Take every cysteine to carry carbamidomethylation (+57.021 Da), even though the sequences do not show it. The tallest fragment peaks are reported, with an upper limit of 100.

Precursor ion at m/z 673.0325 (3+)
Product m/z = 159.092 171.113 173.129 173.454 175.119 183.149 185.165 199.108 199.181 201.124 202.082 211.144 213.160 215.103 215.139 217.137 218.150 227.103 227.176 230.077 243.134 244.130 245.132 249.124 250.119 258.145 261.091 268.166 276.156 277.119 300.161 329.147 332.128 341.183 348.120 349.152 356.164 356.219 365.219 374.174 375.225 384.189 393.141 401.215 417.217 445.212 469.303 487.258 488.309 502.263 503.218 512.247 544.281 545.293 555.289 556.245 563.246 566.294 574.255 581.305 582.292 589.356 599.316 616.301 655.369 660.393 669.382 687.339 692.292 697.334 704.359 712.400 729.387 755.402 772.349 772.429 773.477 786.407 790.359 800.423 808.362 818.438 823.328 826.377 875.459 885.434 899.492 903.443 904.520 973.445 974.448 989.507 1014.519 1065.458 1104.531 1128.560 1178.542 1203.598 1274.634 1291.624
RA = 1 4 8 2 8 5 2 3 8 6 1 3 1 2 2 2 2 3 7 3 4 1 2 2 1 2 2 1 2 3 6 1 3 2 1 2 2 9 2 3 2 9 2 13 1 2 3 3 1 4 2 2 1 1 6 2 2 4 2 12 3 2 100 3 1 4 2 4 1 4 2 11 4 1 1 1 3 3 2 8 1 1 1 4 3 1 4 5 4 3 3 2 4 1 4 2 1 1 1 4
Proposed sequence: VDGSKN[Deamidated]STLPIMIATLVEK (high)
Explained intensity: 8%; Backbone bonds with an ion: 11 of 18; Protein match: UDP-N-acetylglucosamine 1-carboxyvinyltransferase (murA, Q8RIQ1); Residues: 19-37; Measured neutral mass: 2016.076 Da
Explained peaks: b2 = 215.103; b5++ = 244.130; y2-H2O = 258.145; y2 = 276.156; y3 = 375.225; y4 = 488.309; y5 = 589.356; y6 = 660.393; b8-H2O = 772.349; y7 = 773.477; b8 = 790.359; b9-H2O = 885.434; b9 = 903.443; y8 = 904.520

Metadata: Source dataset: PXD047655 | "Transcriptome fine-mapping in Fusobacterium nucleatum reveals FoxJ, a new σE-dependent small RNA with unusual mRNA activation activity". Derived from Fusobacterium nucleatum subsp. nucleatum ATCC 23726. Sample details: strain: ATCC 23726; material: cells; genome: NZ_CP028109.1. The peptides result from digestion with trypsin. These are HCD spectra acquired on Orbitrap Fusion.